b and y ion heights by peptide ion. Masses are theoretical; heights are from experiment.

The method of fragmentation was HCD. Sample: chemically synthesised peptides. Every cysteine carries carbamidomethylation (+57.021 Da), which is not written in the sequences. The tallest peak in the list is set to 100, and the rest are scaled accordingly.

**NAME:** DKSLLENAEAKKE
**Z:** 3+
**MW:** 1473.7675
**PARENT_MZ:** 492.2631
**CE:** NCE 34
M/Z RA label
148.0604 58 y1
166.0842 1 b3^2
238.1474 14 y4^2
244.1292 51 b2
276.1554 100 y2
279.1683 3 b5^2
302.6687 5 y5^2
331.1612 20 b3
338.1872 27 y6^2
343.6896 5 b6^2
395.2087 25 y7^2
400.7111 6 b7^2
404.2504 36 y3
436.2296 6 b8^2
444.2453 51 b4
459.7300 16 y8^2
475.2875 67 y4
516.2720 39 y9^2
557.3293 39 b5
572.8140 15 y10^2
604.3301 53 y5
616.3301 55 y11^2
664.3644 2 b12^2
675.3672 38 y6
686.3719 26 b6
789.4101 28 y7
800.4149 15 b7
871.4520 4 b8
918.4527 18 y8
1031.5367 12 y9
1071.5317 1 b10

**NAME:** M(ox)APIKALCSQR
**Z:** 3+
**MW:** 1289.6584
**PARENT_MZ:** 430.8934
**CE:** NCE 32
M/Z RA label
175.1190 28 y1
219.0798 18 b2
275.6237 3 y4^2
303.1775 5 y2
332.1658 4 y5^2
390.2096 34 y3
429.2166 2 b4
431.7318 53 y7^2
488.2738 16 y8^2
536.8002 40 y9^2
550.2402 75 y4
572.3188 12 y10^2
628.3487 2 b6
663.3243 50 y5
734.3614 100 y6
862.4564 66 y7
975.5404 12 y8

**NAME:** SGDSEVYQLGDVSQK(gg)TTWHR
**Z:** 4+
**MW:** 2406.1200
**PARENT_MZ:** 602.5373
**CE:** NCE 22
M/Z RA label
145.0608 3 b2
175.1190 2 y1
260.0877 4 b3
347.1198 2 b4
476.1623 7 b5
476.9041 4 y11^3
498.2572 1 y3
514.5988 9 y12^3
557.2850 2 y13^3
575.2308 23 b6
579.2941 7 y8^2
599.3049 1 y4
611.6395 10 y14^3
628.8284 6 y9^2
644.6623 3 y15^3
686.3419 11 y10^2
700.3525 2 y5
714.8525 100 y11^2
716.6871 4 y17^3
738.2941 8 b7
755.0295 4 y18^3
771.3946 56 y12^2
774.0366 2 y19^3
835.4239 21 y13^2
866.3527 22 b8
916.9556 8 y14^2
966.4897 2 y15^2

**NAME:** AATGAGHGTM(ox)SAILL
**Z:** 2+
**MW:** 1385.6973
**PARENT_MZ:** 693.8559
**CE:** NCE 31
M/Z RA label
132.1019 9 y1
143.0815 8 b2
244.1292 6 b3
245.1860 100 y2
358.2700 4 y3
372.1878 3 b5
436.1900 8 b10^2
479.7060 56 b11^2
515.2245 42 b12^2
566.2681 10 b7
571.7666 10 b13^2
623.2896 3 b8
628.3086 1 b14^2
724.3373 5 b9
871.3727 8 b10
958.4047 13 b11
1029.4418 97 b12
1142.5259 91 b13
1255.6100 4 b14

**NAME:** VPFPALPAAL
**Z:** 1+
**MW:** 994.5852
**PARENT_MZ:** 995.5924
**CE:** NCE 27
M/Z RA label
197.1284 2 b2
344.1969 5 b3
371.2289 25 y4
441.2496 2 b4
484.3130 7 y5
512.2867 11 b5
625.3708 100 b6
652.4028 34 y7
722.4236 2 b7
793.4607 8 b8
799.4713 8 y8
864.4978 16 b9
896.5240 6 y9

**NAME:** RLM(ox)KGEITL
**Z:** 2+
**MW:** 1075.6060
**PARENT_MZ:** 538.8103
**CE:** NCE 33
M/Z RA label
132.1019 20 y1
233.1496 100 y2
270.1924 5 b2
366.1971 32 b6^2
417.2278 34 b3
422.7391 39 b7^2
473.2629 32 b8^2
545.3228 15 b4
602.3443 12 b5
660.3926 4 y6
731.3868 84 b6
844.4709 65 b7
945.5186 7 b8

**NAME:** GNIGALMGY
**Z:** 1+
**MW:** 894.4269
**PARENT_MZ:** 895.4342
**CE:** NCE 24
M/Z RA label
172.0717 2 b2
239.1026 3 y2
285.1557 3 b3
342.1772 3 b4
370.1431 17 y3
413.2143 33 b5
483.2272 31 y4
526.2984 88 b6
554.2643 11 y5
611.2858 22 y6
657.3389 100 b7
714.3604 38 b8
724.3698 23 y7

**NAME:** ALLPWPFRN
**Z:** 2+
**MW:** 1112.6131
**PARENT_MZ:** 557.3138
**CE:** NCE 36
M/Z RA label
185.1284 46 b2
298.2125 3 b3
408.7112 3 y6^2
533.2831 91 y4
719.3624 17 y5
816.4152 100 y6
929.4992 4 y7

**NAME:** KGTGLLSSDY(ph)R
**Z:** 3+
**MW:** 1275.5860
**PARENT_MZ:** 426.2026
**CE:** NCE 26
M/Z RA label
175.1190 5 y1
287.1714 2 b3
310.6074 13 y4^2
344.1928 6 b4
354.1234 15 y5^2
410.6655 2 y6^2
418.1486 38 y2
457.2769 100 b5
533.1755 37 y3
570.3610 40 b6
620.2076 54 y4
657.3930 6 b7
707.2396 72 y5
820.3237 1 y6

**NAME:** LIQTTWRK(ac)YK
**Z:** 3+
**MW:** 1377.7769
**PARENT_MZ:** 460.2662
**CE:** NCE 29
M/Z RA label
147.1128 8 y1
227.1754 10 b2
310.1761 4 y2
411.7347 3 y5^2
462.2585 8 y6^2
480.2816 3 y3
512.7823 27 y7^2
576.8116 100 y8^2
633.3537 46 y9^2
636.3828 4 y4
822.4621 6 y5
923.5098 12 y6
1024.5575 14 y7

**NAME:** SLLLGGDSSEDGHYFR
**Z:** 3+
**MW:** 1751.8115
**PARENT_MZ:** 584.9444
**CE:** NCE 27
M/Z RA label
175.1190 4 y1
201.1234 36 b2
243.1290 3 y3^2
314.2074 28 b3
322.1874 4 y2
427.2915 3 b4
485.2507 7 y3
505.7200 3 y8^2
549.2360 10 y9^2
606.7495 5 y10^2
622.3096 2 y4
635.2602 15 y11^2
663.7709 100 y12^2
679.3311 5 y5
720.3129 57 y13^2
776.8550 25 y14^2
794.3580 6 y6
1010.4326 4 y8
1097.4647 3 y9
1326.5345 4 y12

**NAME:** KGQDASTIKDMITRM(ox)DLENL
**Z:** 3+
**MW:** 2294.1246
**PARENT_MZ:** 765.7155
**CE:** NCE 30
M/Z RA label
132.1019 39 y1
186.1237 10 b2
246.1448 56 y2
294.1428 14 b6^2
314.1823 8 b3
375.1874 7 y3
429.2092 31 b4
500.2463 10 b5
522.7697 76 b10^2
587.2784 14 b6
588.2899 34 b11^2
603.2985 41 y5
644.8319 10 b12^2
688.3260 36 b7
695.3558 17 b13^2
747.8682 14 y12^2
773.4063 29 b14^2
801.4101 73 b8
904.4375 51 b16^2
960.9795 39 b17^2
1007.4826 27 y8
1025.5009 100 b18^2
1044.5320 14 b10
1082.5223 34 b19^2
1084.0221 44 y19^2
1120.5667 17 y9
1366.6342 10 y11

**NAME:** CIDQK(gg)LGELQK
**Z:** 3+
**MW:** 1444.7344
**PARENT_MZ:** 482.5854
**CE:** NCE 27
M/Z RA label
147.1128 11 y1
274.1220 14 b2
275.1714 7 y2
344.2054 2 y6^2
380.1763 9 b5^2
388.2554 10 y3
389.1489 10 b3
436.7184 5 b6^2
465.2744 4 y7^2
517.2075 13 b4
517.2980 4 y4
529.3036 2 y8^2
574.3195 100 y5
586.8171 8 y9^2
643.3591 3 y10^2
687.4036 37 y6
759.3454 10 b5
929.5414 3 y7